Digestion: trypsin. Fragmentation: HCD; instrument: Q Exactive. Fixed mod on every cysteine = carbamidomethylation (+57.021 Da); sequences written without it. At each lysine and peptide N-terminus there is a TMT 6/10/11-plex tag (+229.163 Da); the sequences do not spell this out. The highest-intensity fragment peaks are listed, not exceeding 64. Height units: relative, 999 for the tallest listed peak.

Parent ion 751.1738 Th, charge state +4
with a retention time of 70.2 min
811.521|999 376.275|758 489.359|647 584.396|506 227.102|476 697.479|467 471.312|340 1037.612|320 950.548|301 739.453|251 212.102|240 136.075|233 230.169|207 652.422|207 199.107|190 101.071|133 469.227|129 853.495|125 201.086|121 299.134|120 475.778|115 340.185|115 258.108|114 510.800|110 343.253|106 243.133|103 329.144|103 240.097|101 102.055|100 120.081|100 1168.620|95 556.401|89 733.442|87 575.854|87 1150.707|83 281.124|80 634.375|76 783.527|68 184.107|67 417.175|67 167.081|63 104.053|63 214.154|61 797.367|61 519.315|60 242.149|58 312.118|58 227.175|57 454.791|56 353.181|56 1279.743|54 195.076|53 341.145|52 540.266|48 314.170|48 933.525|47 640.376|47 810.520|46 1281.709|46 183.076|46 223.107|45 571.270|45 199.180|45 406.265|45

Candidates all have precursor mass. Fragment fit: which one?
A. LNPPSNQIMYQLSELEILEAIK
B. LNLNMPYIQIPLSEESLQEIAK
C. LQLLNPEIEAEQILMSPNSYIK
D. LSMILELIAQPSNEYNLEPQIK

Best fit: C

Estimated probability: 99%
Labelled peaks: [(101.071, "Q immonium"), (102.055, "E immonium"), (104.053, "M immonium"), (136.075, "Y immonium"), (183.076, "internal EA-18"), (184.107, "internal NP-28"), (199.107, "internal PE-28"), (199.180, "internal LL-28"), (201.086, "internal EA"), (212.102, "internal NP"), (214.154, "internal QL-28"), (227.102, "internal PE"), (227.175, "internal LL"), (230.169, "cleaved tag"), (240.097, "internal EQ-18"), (242.149, "internal QL"), (243.133, "internal EI"), (258.108, "internal EQ"), (281.124, "internal SPN-18"), (299.134, "internal SPN"), (314.170, "internal IEA"), (329.144, "internal AEQ"), (340.185, "internal PEI"), (341.145, "internal NPE"), (343.253, "b(1)"), (376.275, "y(1)"), (469.227, "internal PEIE"), (471.312, "b(2)"), (475.778, "y(6)^2+"), (489.359, "y(2)"), (540.266, "internal PEIEA"), (556.401, "a(3)"), (584.396, "b(3)"), (652.422, "y(3)"), (697.479, "b(4)"), (739.453, "y(4)"), (783.527, "a(5)"), (811.521, "b(5)"), (853.495, "y(5)"), (933.525, "y(6)-17"), (950.548, "y(6)"), (1037.612, "b(7)"), (1150.707, "b(8)"), (1168.620, "y(8)"), (1279.743, "b(9)"), (1281.709, "y(9)")]